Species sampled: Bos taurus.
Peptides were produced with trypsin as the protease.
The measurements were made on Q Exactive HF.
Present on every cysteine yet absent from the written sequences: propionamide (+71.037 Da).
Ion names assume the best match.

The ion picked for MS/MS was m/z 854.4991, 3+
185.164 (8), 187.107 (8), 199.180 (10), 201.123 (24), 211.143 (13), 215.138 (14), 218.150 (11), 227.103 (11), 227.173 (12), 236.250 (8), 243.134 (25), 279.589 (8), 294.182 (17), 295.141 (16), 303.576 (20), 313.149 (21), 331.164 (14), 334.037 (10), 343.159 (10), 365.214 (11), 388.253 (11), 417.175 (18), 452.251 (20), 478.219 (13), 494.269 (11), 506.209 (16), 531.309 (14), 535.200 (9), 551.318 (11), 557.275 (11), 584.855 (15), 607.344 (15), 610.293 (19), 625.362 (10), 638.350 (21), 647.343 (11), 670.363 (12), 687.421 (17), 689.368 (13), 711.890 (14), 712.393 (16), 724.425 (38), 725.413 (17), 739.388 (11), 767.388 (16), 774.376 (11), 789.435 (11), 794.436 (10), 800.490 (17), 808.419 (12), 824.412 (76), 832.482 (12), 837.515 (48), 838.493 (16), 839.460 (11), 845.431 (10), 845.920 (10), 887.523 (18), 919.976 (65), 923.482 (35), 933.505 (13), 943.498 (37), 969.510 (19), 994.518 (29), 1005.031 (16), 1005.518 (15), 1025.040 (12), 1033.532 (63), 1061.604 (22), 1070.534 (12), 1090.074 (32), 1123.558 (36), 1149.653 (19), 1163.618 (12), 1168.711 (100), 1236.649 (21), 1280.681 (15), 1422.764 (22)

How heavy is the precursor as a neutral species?
The calculation (m/z − 1.00728) × 3 returns 2560.475 Da.

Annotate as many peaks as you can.
y2-NH3 (201.123), y2 (218.150), b2 (227.103), int(PSQ-H2O) (295.141), int(PSQ) (313.149), y4 (388.253), b5-H2O (494.269), int(PSQML) (557.275), y11++ (584.855), b6-H2O (607.344), b6 (625.362), y6 (687.421), b7 (724.425), y7 (800.490), b8 (837.515), y8 (887.523), b11 (1149.653), y11 (1168.711), b12 (1280.681)

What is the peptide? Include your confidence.
#1 EPTALLVLPSQMLPALSLWLGLAK, probability 99%
Probably co-isolated: SGTHNIKPLLPYTPGFDVAGIIEAVGESVSAFK, charge 4, m/z 854.45; its peaks: y2 (294.182), y4 (452.251), y5 (551.318), b6 (610.293), y6 (638.350), y8 (824.412), y9 (923.482), y10 (994.518), b10 (1061.604), y11 (1123.558), y12 (1236.649)